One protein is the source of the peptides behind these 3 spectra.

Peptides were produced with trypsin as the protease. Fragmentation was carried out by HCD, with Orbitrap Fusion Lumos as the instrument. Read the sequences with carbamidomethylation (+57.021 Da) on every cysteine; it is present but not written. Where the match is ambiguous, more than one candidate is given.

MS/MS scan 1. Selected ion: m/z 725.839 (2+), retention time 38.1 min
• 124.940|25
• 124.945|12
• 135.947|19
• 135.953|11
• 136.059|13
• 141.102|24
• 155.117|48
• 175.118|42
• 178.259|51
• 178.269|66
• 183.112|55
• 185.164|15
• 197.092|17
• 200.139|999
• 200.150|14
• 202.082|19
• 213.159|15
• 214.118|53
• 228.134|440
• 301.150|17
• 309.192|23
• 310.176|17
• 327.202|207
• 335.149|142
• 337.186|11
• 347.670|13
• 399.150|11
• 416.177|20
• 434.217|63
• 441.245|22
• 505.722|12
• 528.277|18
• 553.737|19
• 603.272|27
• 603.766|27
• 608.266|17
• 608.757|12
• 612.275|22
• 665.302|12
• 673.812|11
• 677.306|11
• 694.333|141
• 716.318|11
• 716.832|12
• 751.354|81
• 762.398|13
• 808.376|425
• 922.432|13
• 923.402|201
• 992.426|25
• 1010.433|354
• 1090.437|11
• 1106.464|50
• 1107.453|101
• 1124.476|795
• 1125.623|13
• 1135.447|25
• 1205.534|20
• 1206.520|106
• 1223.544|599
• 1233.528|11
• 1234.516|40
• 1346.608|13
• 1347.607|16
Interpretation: NIVNSDGGPYVCR
How sure: near certain
Close rivals: none
Peak annotations: [(200.139, "a2"), (1124.476, "y10"), (1223.544, "y11"), (228.134, "b2"), (808.376, "y7"), (1010.433, "y9"), (327.202, "b3"), (923.402, "y8"), (335.149, "y2"), (694.333, "y5"), (1206.520, "y11-NH3"), (1107.453, "y10-NH3"), (751.354, "y6"), (434.217, "y3"), (214.118, "internal VN"), (1106.464, "y10-H2O"), (175.118, "y1"), (603.766, "y11-NH3++"), (603.272, "y11-H2O++"), (992.426, "y9-H2O"), (309.192, "b3-H2O"), (441.245, "b4"), (612.275, "y11++"), (1205.534, "y11-H2O"), (416.177, "internal VNSD"), (202.082, "internal NS"), (553.737, "y10-H2O++"), (528.277, "b5"), (310.176, "b3-NH3"), (301.150, "internal VNS"), (213.159, "internal IV"), (185.164, "internal IV-CO"), (505.722, "y9++"), (716.832, "prec-H2O++"), (677.306, "y5-NH3")]

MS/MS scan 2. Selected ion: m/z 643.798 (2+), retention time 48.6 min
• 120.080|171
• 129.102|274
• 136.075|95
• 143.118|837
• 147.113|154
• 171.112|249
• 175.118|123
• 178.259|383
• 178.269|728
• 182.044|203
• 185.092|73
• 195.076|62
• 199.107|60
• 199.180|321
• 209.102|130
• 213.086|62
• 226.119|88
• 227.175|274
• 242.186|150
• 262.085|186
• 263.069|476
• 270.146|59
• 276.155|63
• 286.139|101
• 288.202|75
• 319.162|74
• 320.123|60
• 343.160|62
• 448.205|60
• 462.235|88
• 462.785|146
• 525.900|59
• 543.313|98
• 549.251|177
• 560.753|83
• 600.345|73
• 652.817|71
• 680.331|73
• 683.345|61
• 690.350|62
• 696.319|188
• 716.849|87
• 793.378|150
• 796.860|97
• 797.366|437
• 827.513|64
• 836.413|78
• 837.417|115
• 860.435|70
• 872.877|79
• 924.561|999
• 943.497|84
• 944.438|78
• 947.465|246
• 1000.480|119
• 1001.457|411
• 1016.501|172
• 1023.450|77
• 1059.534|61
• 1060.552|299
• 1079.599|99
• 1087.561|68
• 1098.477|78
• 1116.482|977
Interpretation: AVDGFTFTEGDK
How sure: near certain
Close rivals: none
Peak annotations: [(1116.482, "y10"), (143.118, "a2"), (797.366, "y7"), (1001.457, "y9"), (129.102, "y1-H2O"), (171.112, "b2"), (696.319, "y6"), (549.251, "y5"), (120.080, "Imm-F"), (147.113, "y1"), (286.139, "b3"), (1098.477, "y10-H2O"), (944.438, "y8"), (319.162, "y3"), (343.160, "b4"), (448.205, "y4"), (320.123, "internal DGF")]
Probably co-isolated: LLLSSETPIEGK, charge 2, m/z 643.86; its peaks: b2 227.175, y5 543.313, y8 860.435, y9 947.465, y10 1060.552

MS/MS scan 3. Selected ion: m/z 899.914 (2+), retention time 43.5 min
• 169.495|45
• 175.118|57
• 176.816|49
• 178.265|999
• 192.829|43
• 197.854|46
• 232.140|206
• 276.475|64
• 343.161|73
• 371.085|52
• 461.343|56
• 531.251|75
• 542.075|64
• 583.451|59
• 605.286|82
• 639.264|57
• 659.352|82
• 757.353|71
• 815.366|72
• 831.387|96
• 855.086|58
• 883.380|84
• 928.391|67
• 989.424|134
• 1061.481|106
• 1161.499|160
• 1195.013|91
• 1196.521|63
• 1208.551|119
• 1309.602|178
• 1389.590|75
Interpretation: AVDGFTFTEGDKSPDGR
How sure: near certain
Close rivals: none
Peak annotations: [(232.140, "y2"), (1309.602, "y12"), (1208.551, "y11"), (1061.481, "y10"), (831.387, "y8"), (659.352, "y6"), (531.251, "y5"), (343.161, "b4"), (757.353, "y14++"), (175.118, "y1")]

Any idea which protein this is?
Neural cell adhesion molecule 2 (NCAM2, A0A096NAB5, Papio anubis).

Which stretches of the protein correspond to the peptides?
NIVNSDGGPYVCR (270-282), AVDGFTFTEGDK (337-348), AVDGFTFTEGDKSPDGR (337-353).

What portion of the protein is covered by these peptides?
30/837 residues (4%).